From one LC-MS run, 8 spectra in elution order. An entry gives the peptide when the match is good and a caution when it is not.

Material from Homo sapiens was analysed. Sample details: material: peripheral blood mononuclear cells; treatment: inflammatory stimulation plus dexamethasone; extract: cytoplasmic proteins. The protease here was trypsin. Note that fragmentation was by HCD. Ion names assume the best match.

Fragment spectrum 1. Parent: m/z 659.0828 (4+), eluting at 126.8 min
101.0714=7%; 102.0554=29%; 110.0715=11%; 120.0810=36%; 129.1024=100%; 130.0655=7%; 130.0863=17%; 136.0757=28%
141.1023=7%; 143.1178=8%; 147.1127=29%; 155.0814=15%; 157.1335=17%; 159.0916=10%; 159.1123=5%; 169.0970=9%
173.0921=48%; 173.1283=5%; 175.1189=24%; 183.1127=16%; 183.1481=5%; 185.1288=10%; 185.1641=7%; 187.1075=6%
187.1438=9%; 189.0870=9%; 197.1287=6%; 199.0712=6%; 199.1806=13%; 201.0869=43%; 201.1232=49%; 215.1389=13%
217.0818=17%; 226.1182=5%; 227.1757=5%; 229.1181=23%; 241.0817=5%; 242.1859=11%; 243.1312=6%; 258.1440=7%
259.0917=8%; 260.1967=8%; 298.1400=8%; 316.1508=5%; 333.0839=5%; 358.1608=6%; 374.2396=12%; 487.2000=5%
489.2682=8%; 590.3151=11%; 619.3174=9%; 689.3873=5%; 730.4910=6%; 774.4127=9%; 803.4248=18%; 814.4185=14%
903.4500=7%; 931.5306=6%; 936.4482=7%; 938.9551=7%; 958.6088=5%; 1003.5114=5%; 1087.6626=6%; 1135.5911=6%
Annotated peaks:
ion	m/z
y1	147.1127
y2	260.1967
y3	374.2396
y4	489.2682
y5	590.3151
y6	689.3873
y7	803.4248
y8	931.5306
y16++	938.9551
b2	201.0869
y1-H2O	129.1024
y1-NH3	130.0863
y2-H2O	242.1859
a2	173.0921
int EVS-H2O	298.1400
int EVS	316.1508
int C(+57.02)GD	333.0839
int DLE	358.1608
int DLEE	487.2000
immonium E	102.0554
Likeliest peptide: AEVSELKC(+57.02)GDLEEELKNVTN(+0.98)NLK
Confidence in the match: 85%
Other contenders: AEVSELKC(+57.02)GDLEEELKNVTNN(+0.98)LK [5%]
Too few site-determining ions to place the modification firmly.
PTMs: carbamidomethylation on C8 and deamidation on N20
Elemental formula: C110H185N29O43S
Monoisotopic mass: 2632.2902 Da
From protein: Tropomyosin alpha-4 chain (TPM4, P67936)
Neutral mass: 2632.302 Da
Order not fixed by the main ion series: A1-E2, V3-K7, C8-L15

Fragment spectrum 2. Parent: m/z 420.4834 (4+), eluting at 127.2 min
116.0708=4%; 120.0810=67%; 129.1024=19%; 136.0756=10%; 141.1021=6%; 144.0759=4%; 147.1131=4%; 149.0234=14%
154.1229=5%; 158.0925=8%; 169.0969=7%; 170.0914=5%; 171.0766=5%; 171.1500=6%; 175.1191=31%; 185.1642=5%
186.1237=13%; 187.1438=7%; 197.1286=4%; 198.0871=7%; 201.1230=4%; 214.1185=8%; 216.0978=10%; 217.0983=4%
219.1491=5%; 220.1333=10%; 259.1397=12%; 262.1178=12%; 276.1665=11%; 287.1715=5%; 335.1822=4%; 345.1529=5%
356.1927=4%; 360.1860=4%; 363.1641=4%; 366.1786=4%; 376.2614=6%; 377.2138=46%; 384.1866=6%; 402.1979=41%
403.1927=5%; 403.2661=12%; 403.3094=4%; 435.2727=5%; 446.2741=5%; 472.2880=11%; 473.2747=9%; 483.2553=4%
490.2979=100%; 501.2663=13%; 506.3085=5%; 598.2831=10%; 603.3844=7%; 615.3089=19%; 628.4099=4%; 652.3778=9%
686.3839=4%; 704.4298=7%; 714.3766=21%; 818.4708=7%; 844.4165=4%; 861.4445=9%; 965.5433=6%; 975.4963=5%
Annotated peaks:
ion	m/z
y1	175.1191
y2	276.1665
y3	377.2138
y4	490.2979
y5	603.3844
y6	704.4298
y7	818.4708
y8	965.5433
b2	186.1237
b3	287.1715
b4	402.1979
b5	501.2663
b6	615.3089
b7	714.3766
b8	861.4445
b9	975.4963
y1-NH3	158.0925
y2-NH3	259.1397
y3-NH3	360.1860
y4-H2O	472.2880
y4-NH3	473.2747
b2-NH3	169.0969
b4-H2O	384.1866
b5-H2O	483.2553
b6-NH3	598.2831
b8-NH3	844.4165
a7	686.3839
int NT-H2O	198.0871
int VN	214.1185
int NT	216.0978
int FN	262.1178
int FNT-H2O	345.1529
int FNT	363.1641
immonium F	120.0810
Likeliest peptide: KGTDVNVFNTILTTR
Confidence in the match: 99%
PTMs: none
Elemental formula: C73H123N21O24
Monoisotopic mass: 1677.9050 Da
From protein: Annexin A1 (ANXA1, P04083)
Neutral mass: 1677.904 Da
Order not fixed by the main ion series: K1-G2

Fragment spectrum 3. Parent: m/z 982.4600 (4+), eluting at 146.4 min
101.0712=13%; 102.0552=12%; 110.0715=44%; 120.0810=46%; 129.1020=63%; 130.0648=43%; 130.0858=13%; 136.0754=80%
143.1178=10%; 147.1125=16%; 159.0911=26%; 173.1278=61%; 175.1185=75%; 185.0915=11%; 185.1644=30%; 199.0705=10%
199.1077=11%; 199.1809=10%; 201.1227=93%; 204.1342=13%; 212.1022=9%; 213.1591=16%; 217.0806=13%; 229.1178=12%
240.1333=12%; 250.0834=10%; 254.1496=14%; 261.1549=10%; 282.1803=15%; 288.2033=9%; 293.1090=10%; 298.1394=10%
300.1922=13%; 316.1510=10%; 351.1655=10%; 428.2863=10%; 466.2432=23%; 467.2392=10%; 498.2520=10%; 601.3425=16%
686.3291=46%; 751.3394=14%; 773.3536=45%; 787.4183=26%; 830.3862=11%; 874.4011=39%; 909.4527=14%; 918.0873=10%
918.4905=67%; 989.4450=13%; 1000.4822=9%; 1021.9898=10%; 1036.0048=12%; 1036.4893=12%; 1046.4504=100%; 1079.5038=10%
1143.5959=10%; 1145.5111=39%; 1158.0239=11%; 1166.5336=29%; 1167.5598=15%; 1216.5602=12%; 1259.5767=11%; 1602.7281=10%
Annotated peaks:
ion	m/z
y1	175.1185
y3	466.2432
y5	686.3291
y6	773.3536
y7	874.4011
y8	989.4450
y9	1046.4504
y10	1145.5111
b2	199.1077
immonium Q	101.0712
immonium E	102.0552
immonium Y	136.0754
Likeliest peptide: TPEELRAIKQVYEEEYGSSLEDDVVGDTSGYYQR at M+1
Confidence in the match: 60%
Other contenders: TPEELRAIKQ(+0.98)VYEEEYGSSLEDDVVGDTSGYYQR [25%]
A deamidated peptide is hard to tell from a heavier isotope of the unmodified one.
From protein: Annexin A5 (ANXA5, P08758)
Neutral mass: 3925.811 Da (M+1 peak)

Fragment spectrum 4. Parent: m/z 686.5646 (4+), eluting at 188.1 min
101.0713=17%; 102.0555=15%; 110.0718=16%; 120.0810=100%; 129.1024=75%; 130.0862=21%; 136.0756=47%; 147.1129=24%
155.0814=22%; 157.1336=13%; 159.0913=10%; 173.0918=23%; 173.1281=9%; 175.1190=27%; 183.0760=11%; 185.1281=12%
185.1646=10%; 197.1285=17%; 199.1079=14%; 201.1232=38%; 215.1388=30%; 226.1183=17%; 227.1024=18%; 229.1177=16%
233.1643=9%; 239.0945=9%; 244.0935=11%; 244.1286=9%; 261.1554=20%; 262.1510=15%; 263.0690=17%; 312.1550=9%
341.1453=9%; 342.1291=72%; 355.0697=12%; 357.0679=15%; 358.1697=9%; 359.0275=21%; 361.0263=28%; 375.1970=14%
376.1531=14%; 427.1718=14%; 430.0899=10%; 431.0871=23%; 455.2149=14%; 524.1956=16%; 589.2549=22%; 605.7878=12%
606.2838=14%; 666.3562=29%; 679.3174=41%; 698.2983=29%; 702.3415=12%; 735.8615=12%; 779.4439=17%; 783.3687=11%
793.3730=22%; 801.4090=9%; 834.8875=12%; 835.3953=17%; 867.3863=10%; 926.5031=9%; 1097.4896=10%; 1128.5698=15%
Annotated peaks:
ion	m/z
y1	147.1129
y2	261.1554
y3	375.1970
y10++	605.7878
y11++	679.3174
y12++	735.8615
y13++	793.3730
y1-H2O	129.1024
y1-NH3	130.0862
y2-NH3	244.1286
y3-NH3	358.1697
b2-H2O	183.0760
b5-H2O	524.1956
a1	102.0555
a2	173.0918
int PED	342.1291
int DLM(+15.99)	376.1531
int PEDI	455.2149
int PEDIQD	698.2983
immonium Q	101.0713
immonium F	120.0810
immonium Y	136.0756
y10++ M+1	606.2838
Likeliest peptide: EAPEDIQDLM(+15.99)DIFGDRYC(+57.02)ALNNK
Confidence in the match: 90%
PTMs: oxidation on M10 and carbamidomethylation on C18
Elemental formula: C116H179N31O42S2
Monoisotopic mass: 2742.2265 Da
From protein: GTPase IMAP family member 4 (GIMAP4, Q9NUV9)
Neutral mass: 2742.229 Da
Order not fixed by the main ion series: E1-M10, G14-L20

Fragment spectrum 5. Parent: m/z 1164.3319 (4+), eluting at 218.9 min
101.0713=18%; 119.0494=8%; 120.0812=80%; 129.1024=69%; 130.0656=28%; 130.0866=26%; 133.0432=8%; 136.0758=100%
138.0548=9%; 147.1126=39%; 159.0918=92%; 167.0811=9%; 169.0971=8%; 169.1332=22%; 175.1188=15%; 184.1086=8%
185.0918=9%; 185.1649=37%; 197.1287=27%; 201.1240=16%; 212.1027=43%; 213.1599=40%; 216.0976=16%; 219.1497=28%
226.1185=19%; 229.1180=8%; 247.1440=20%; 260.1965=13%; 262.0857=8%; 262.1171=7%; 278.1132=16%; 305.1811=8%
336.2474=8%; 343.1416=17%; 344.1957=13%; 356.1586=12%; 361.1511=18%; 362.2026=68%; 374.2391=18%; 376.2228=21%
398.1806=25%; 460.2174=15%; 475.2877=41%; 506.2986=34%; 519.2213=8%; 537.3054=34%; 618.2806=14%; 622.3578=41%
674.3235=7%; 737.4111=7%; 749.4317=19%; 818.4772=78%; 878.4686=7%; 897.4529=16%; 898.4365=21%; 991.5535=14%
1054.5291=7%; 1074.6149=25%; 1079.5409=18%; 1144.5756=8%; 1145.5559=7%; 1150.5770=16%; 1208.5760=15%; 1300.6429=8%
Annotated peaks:
ion	m/z
y1	147.1126
y3	305.1811
y4	362.2026
y5	475.2877
y6	622.3578
y8	818.4772
y10	1079.5409
y11	1208.5760
y17++	898.4365
b2	247.1440
b6	749.4317
b7	878.4686
b8	991.5535
y1-H2O	129.1024
y1-NH3	130.0866
y4-H2O	344.1957
a2	219.1497
int PV-CO	169.1332
int PN-CO	184.1086
int PV	197.1287
int IS	201.1240
int PN	212.1027
int SQ	216.0976
int NM(+15.99)	262.0857
int FN	262.1171
int PNW	398.1806
int PNWYI	674.3235
immonium Q	101.0713
immonium F	120.0812
immonium Y	136.0758
immonium W	159.0918
Likeliest peptide: FVFNKIEINNKLEFESAQFPNWYISTSQAENM(+15.99)PVFLGGTK
Confidence in the match: 90%
PTMs: oxidation on M32
Elemental formula: C215H317N51O63S
Monoisotopic mass: 4653.2890 Da
From protein: Interleukin-1 beta (IL1B, P01584)
Neutral mass: 4653.298 Da
Order not fixed by the main ion series: F1-V2, F3-I6, N9-Y23, I24-A29, N31-M32, P33-V34, G38-T39

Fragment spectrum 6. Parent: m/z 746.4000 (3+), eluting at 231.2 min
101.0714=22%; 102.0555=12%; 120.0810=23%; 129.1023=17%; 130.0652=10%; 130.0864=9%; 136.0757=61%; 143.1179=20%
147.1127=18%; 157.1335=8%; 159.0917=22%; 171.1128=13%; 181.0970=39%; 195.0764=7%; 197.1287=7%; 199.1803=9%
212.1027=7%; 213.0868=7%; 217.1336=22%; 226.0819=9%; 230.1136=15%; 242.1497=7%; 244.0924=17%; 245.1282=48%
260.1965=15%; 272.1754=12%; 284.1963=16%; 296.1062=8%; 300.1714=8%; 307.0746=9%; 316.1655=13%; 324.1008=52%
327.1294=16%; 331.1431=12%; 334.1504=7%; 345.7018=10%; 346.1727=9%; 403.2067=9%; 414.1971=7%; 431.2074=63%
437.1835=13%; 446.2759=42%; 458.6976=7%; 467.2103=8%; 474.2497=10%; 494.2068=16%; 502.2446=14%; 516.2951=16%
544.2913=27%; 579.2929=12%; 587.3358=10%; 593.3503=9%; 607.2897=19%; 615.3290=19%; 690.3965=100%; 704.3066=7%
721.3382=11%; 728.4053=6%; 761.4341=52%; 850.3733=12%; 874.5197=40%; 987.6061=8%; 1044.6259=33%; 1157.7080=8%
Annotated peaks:
ion	m/z
y1	147.1127
y2	260.1965
y3	446.2759
y4	593.3503
y5	690.3965
y5++	345.7018
y6	761.4341
y7	874.5197
y8	987.6061
y9	1044.6259
y10	1157.7080
b2	324.1008
b3	437.1835
b4	494.2068
b5	607.2897
b6	721.3382
b7	850.3733
y1-H2O	129.1023
y1-NH3	130.0864
b6-NH3	704.3066
a2	296.1062
a5	579.2929
int IG-CO	143.1179
int IG	171.1128
int TQ-H2O	212.1027
int PF-CO	217.1336
int NE-H2O	226.0819
int TQ	230.1136
int QL	242.1497
int NE	244.0924
int PF	245.1282
int WL-CO	272.1754
int IGL	284.1963
int WL	300.1714
int APF	316.1655
int C(+57.02)IG	331.1431
int GLNE	414.1971
int PFW	431.2074
int APFW	502.2446
int PFWL	544.2913
immonium Q	101.0714
immonium E	102.0555
immonium F	120.0810
immonium Y	136.0757
immonium W	159.0917
Likeliest peptide: YC(+57.02)IGLNETQLGIIAPFWLK at M+1
Confidence in the match: 90%
PTMs: carbamidomethylation on C2
Elemental formula: C106H162N24O27S
Monoisotopic mass: 2235.1762 Da
From protein: Enoyl-CoA delta isomerase 1, mitochondrial (ECI1, P42126)
Neutral mass: 2236.178 Da (M+1 peak)
Order not fixed by the main ion series: Y1-C2, T8-Q9

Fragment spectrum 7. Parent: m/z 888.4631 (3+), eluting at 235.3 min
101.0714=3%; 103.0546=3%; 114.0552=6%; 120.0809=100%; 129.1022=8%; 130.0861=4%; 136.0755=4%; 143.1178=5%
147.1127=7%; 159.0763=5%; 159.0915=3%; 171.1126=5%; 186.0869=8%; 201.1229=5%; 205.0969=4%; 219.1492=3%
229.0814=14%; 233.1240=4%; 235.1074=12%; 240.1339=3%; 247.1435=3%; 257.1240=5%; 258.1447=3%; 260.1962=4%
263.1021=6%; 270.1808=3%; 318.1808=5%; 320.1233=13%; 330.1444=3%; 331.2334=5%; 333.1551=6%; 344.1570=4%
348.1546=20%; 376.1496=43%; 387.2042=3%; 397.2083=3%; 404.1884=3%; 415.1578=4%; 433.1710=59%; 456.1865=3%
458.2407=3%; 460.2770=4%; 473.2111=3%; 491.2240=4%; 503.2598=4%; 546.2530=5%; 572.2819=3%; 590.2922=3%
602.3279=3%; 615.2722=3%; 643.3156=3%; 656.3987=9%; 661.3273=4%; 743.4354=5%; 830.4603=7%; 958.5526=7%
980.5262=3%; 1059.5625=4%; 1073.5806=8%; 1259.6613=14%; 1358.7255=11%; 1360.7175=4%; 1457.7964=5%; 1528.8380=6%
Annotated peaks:
ion	m/z
y1	147.1127
y2	260.1962
y3	331.2334
y4	460.2770
y6	656.3987
y7	743.4354
y8	830.4603
y9	958.5526
y10	1073.5806
y11	1259.6613
y12	1358.7255
y13	1457.7964
y14	1528.8380
y18++	980.5262
y20++	1059.5625
b1	114.0552
b2	229.0814
b3	376.1496
b4	433.1710
b5	546.2530
y1-H2O	129.1022
y1-NH3	130.0861
b4-H2O	415.1578
b6-H2O	615.2722
a3	348.1546
int GI-CO	143.1178
int SA	159.0763
int GI	171.1126
int GQ	186.0869
int IS	201.1229
int FG	205.0969
int FV-CO	219.1492
int DF-CO	235.1074
int GIS-H2O	240.1339
int FV	247.1435
int AGQ	257.1240
int GIS	258.1447
int DF	263.1021
int VAV	270.1808
int FGI	318.1808
int DFG	320.1233
int GQF	333.1551
int SAGQ	344.1570
int PVEA	397.2083
immonium Q	101.0714
immonium F	120.0809
immonium W	159.0915
Likeliest peptide: (+42.01)-ADFGISAGQFVAVVWDKSSPVEALK
Confidence in the match: 99%
PTMs: acetylation on the N-terminus
Elemental formula: C123H187N29O37
Monoisotopic mass: 2662.3643 Da
From protein: Anamorsin (CIAPIN1, Q6FI81)
Neutral mass: 2662.367 Da
Order not fixed by the main ion series: S6-A7, G8-V11, P20-V21

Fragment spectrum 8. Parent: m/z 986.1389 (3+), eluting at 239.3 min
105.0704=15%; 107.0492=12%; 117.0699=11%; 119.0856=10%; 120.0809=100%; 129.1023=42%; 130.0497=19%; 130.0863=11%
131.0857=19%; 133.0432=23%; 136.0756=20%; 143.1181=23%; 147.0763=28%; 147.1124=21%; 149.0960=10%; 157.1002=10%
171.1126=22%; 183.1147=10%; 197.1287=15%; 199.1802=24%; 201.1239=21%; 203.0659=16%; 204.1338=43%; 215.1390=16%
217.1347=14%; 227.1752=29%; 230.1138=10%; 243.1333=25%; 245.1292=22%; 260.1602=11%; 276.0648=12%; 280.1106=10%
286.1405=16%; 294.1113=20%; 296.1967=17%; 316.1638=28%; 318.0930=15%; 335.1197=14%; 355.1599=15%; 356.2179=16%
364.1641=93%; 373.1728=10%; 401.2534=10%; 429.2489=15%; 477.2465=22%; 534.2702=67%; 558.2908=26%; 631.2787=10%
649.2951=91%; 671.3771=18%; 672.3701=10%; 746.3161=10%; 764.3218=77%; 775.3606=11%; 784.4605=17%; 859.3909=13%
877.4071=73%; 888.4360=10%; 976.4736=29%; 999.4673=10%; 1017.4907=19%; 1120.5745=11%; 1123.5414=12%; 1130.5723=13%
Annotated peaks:
ion	m/z
y1	147.1124
y2	204.1338
y3	364.1641
y4	477.2465
y5	534.2702
y6	649.2951
y7	764.3218
y8	877.4071
y9	976.4736
y10	1123.5414
b2	171.1126
b3	286.1405
b4	373.1728
b8	775.3606
b9	888.4360
b10	1017.4907
b11	1130.5723
y1-H2O	129.1023
y1-NH3	130.0863
y7-H2O	746.3161
y8-H2O	859.3909
b4-H2O	355.1599
b10-H2O	999.4673
a2	143.1181
int LL-CO	199.1802
int IS	201.1239
int DS	203.0659
int LE-CO	215.1390
int PF-CO	217.1347
int LL	227.1752
int LE	243.1333
int PF	245.1292
int DC(+57.02)	276.0648
int PFA	316.1638
int SDD	318.0930
int LEL	356.2179
int PFAL	429.2489
int PFALE	558.2908
int PFALEL	671.3771
immonium F	120.0809
immonium C(cam)	133.0432
Likeliest peptide: VADSSPFALELLISDDC(+57.02)FVLDN(+0.98)GLC(+57.02)GK
Confidence in the match: 99%
PTMs: carbamidomethylation on C17, deamidation on N22 and carbamidomethylation on C25
Elemental formula: C129H202N30O45S2
Monoisotopic mass: 2955.3882 Da
From protein: Macrophage-capping protein (CAPG, P40121)
Neutral mass: 2955.395 Da
Order not fixed by the main ion series: V1-A2, S5-A8, L12-C17